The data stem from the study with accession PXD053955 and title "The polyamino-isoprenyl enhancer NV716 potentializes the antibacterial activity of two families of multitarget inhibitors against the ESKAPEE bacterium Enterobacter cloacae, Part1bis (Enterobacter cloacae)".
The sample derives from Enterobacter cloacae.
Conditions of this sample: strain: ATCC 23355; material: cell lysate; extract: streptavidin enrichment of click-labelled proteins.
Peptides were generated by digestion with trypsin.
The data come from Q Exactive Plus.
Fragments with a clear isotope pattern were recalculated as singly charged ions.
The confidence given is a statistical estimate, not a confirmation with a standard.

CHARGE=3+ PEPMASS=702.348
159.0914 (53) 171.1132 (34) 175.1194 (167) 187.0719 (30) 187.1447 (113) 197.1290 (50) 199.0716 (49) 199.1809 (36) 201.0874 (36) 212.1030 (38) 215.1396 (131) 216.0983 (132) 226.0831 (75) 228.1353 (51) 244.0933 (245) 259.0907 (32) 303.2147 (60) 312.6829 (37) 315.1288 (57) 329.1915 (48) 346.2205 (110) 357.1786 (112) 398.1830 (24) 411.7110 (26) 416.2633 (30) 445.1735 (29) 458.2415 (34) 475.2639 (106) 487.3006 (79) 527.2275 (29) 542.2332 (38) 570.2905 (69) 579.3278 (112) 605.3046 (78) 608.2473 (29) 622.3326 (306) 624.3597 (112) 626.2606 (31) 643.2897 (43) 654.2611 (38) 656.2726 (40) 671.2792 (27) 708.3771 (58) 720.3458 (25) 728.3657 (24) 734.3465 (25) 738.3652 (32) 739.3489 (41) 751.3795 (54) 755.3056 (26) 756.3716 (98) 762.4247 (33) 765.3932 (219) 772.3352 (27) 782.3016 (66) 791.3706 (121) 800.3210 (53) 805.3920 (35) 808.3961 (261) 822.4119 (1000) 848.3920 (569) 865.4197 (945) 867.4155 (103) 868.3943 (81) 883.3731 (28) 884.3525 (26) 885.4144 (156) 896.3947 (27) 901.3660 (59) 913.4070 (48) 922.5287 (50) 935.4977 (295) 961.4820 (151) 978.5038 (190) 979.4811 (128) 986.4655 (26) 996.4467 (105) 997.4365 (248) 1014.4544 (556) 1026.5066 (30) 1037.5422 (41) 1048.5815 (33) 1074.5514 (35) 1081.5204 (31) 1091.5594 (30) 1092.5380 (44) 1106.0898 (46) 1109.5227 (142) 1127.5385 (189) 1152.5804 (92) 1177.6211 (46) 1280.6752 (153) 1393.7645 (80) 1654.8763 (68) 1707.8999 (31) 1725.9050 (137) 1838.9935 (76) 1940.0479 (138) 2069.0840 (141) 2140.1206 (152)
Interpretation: ITSGPNWEEILGGEFEK[+43.0058]R
Estimated confidence: 90%
Modified residues: carbamylation on K17
Elemental formula: C93H141N25O31
Monoisotopic mass: 2104.0225 Da
Matched intensity: 56%
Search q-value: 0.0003
Protein: nitrate reductase (quinone) (narH, A0A144I235)
Position in protein: 137-154
Taxon: Enterobacter cloacae
Residues whose order the peaks leave open: I1-T2, S3-N6
Annotation:
- 159.09: immonium W
- 171.11: internal LG
- 175.12: y1
- 187.07: internal GE
- 187.14: a2
- 197.13: b2-18
- 212.10: internal PN
- 215.14: b2
- 226.08: internal GGE-18
- 228.14: internal LGG
- 244.09: internal GGE
- 329.19: y2-17
- 346.22: y2
- 357.18: internal LGGE
- 398.18: internal PNW
- 445.17: internal WEE
- 458.24: y3-17
- 475.26: y3
- 527.23: internal PNWE
- 570.29: b6
- 605.30: y4-17
- 622.33: y4
- 656.27: internal PNWEE
- 734.35: y5-17
- 738.37: b7-18
- 739.35: b7-17
- 751.38: y5
- 756.37: b7
- 791.37: y6-17
- 808.40: y6
- 848.39: y7-17
- 865.42: y7
- 868.39: b8-17
- 885.41: b8
- 961.48: y8-17
- 978.50: y8
- 986.47: a9
- 996.45: b9-18
- 997.44: b9-17
- 1014.45: b9
- 1074.55: y9-17
- 1109.52: b10-18
- 1127.54: b10